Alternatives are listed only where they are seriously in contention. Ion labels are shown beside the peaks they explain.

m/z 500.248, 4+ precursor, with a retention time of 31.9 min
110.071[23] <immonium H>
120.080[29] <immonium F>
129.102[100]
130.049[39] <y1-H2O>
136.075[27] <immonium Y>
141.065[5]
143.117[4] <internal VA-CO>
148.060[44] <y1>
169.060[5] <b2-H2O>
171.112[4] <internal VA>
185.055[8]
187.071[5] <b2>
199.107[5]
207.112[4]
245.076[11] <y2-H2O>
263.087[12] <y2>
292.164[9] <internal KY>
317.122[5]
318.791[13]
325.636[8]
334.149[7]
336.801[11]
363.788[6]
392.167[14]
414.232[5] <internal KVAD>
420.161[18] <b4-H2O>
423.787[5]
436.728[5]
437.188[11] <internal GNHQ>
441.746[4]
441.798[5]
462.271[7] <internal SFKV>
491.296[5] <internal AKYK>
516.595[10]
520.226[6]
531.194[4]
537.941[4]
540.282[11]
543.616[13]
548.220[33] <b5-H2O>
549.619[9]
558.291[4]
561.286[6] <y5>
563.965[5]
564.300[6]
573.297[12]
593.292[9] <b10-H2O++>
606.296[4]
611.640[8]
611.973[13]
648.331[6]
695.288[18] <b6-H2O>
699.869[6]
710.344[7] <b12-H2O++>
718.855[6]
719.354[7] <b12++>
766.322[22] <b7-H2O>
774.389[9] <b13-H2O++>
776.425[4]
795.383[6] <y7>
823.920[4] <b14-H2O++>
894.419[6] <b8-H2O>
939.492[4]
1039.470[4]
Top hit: EGNHQFAKYKSFKVADE [good]
Molecular formula: C90H132N24O28
Theoretical neutral mass: 1996.9643 Da
Share of listed intensity explained: 53%
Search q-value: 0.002
Protein's organism: Homo sapiens
Precursor neutral mass: 1996.963 Da
Residues the ladder does not order: E1-G2, N3-K10, S11-F12, K13-A15

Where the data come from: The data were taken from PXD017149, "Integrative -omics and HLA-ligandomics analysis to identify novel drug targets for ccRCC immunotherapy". Sample source (organism): Homo sapiens. Recorded for this sample: material: tumor tissue; clinical group: clear cell renal cell carcinoma; extract: HLA class II peptides (Tü39 and L243 immunoprecipitation). No protease was used to prepare these peptides. Instrument and fragmentation method: LTQ Orbitrap, HCD.